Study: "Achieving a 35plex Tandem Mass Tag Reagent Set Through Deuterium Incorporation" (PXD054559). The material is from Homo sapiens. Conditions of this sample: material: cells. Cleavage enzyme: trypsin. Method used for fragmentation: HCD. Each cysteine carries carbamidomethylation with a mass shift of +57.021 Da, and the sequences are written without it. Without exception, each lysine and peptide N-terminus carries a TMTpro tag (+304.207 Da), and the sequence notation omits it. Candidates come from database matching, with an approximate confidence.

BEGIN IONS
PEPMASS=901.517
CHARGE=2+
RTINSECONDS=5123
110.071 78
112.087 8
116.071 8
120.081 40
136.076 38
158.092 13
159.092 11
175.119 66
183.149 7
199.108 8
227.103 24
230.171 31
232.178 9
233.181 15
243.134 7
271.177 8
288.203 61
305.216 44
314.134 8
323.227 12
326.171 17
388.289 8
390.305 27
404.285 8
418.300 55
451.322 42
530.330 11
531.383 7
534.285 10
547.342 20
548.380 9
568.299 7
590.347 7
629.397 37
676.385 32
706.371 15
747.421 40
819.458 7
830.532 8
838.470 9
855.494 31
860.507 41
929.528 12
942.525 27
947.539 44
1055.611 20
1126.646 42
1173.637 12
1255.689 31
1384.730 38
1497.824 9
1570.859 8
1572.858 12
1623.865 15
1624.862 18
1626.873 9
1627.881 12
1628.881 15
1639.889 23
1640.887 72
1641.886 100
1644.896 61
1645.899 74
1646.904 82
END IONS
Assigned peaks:
ion	m/z
y1	175.12
y2	288.20
y4	530.33
y5	629.40
y7	855.49
y8	942.53
y9	1055.61
y10	1126.65
y11	1255.69
y12	1384.73
b1	418.30
b2	547.34
b3	676.39
b4	747.42
b5	860.51
b6	947.54
b8	1173.64
y1-NH3	158.09
y2-NH3	271.18
y7-NH3	838.47
b6-H2O	929.53
a1	390.31
internal PE-CO	199.11
internal PE	227.10
internal LE	243.13
internal SPE	314.13
internal PEV	326.17
internal PEVLE	568.30
imm. R-NH3	112.09
cleaved tag	305.22
Putative IDs:
  LEEALSPEVLELR, probability 0.99
Modified residues: only the fixed ones | Formula: C74[13C]7H137N17[15N]2O26 | Explained intensity: 48% | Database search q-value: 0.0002 | Source protein: BolA-like protein 1 (BOLA1, Q9Y3E2) | Protein's organism: Homo sapiens | Residues the ladder does not order: P7-E8, L10-E11